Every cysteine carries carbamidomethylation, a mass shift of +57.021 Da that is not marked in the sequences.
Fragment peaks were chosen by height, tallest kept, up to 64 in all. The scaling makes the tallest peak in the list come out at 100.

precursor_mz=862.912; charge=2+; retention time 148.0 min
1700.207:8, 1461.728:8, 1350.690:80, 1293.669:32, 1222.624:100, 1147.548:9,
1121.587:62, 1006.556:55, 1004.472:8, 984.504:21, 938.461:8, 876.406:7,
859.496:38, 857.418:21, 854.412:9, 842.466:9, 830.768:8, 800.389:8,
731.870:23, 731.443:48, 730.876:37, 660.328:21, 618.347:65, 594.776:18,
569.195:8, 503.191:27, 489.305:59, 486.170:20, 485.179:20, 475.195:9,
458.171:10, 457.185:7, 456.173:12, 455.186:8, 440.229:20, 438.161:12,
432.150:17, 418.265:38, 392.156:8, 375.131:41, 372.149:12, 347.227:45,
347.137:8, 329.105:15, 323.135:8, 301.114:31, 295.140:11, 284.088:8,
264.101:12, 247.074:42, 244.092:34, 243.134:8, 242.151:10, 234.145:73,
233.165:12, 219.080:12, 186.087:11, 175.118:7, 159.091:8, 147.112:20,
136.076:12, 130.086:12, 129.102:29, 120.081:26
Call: MDQGATDFQIEAAISK, probability 99%
Theoretical neutral mass: 1723.8087 Da; Bond coverage: 13 of 15; Protein match: Very long-chain specific acyl-CoA dehydrogenase, mitochondrial (ACADVL, P49748); Organism: Homo sapiens; Precursor neutral mass: 1723.809 Da
Fragment matches:
mz,ion
1222.624,y11+
1350.690,y13+
234.145,y2+
618.347,y6+
1121.587,y10+
489.305,y5+
1006.556,y9+
347.227,y3+
247.074,b2+
375.131,b3+
859.496,y8+
418.265,y4+
730.876,y14-H2O++
244.092,internal DQ
1293.669,y12+
301.114,internal DQG
129.102,y1-H2O+
503.191,b5+
120.081,Imm-F
485.179,b5-H2O+
147.112,y1+
486.170,b5-NH3+
432.150,b4+
372.149,internal DQGA
219.080,a2+
130.086,y1-NH3+
186.087,internal QG
242.151,internal QI
475.195,a5+
842.466,y8-NH3+
1461.728,y14-NH3+
243.134,internal IE
347.137,a3+

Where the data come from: The specimen is from Homo sapiens. Conditions of this sample: material: peripheral blood mononuclear cell nuclear extract; treatment: none (nuclear proteome); extract: nuclear extract, FASP digest; method: label-free, SAX fractionation; fraction: SAX pH 6. Precursors were fragmented using HCD.